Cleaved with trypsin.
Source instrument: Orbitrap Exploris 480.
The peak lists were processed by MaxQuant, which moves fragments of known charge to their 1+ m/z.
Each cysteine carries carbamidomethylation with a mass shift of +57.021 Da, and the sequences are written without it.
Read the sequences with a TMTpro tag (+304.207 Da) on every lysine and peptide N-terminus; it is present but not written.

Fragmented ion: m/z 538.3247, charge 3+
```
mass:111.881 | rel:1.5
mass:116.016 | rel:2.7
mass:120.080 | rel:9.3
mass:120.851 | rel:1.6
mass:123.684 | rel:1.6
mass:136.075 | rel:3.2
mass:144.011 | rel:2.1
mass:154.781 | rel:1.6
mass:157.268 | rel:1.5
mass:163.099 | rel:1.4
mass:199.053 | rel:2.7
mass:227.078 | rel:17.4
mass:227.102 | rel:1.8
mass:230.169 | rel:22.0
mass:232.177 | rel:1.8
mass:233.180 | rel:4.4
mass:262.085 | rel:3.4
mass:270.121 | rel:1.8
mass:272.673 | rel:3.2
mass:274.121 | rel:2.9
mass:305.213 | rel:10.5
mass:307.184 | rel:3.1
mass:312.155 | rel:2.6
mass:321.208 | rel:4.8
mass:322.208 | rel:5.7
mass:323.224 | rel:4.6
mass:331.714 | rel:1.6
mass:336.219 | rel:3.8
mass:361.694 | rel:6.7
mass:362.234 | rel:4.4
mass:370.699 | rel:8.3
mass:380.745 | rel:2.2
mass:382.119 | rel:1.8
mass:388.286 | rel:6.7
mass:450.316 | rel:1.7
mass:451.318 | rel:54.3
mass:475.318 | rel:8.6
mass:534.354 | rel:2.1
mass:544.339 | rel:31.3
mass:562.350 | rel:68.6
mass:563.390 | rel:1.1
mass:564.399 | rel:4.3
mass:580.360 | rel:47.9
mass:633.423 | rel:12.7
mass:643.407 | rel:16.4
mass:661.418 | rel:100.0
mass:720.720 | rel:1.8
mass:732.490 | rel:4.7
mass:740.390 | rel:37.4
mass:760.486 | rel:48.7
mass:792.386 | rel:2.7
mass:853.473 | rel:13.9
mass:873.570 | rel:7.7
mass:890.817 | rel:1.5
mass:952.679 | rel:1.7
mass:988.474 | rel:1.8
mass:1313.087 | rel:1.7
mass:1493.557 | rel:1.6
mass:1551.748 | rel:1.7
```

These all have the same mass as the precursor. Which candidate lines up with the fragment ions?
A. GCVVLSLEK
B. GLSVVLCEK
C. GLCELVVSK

B - GLSVVLCEK.

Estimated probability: 0.99
Labelled peaks: int LC = 274.12 | whole tag = 305.21 | y3-H2O++ = 361.69 | b1+ = 362.23 | y3++ = 370.70 | y1+ = 451.32 | b2+ = 475.32 | a3+ = 534.35 | b3-H2O+ = 544.34 | b3+ = 562.35 | y2+ = 580.36 | a4+ = 633.42 | b4-H2O+ = 643.41 | b4+ = 661.42 | a5+ = 732.49 | y3+ = 740.39 | b5+ = 760.49 | y4+ = 853.47 | b6+ = 873.57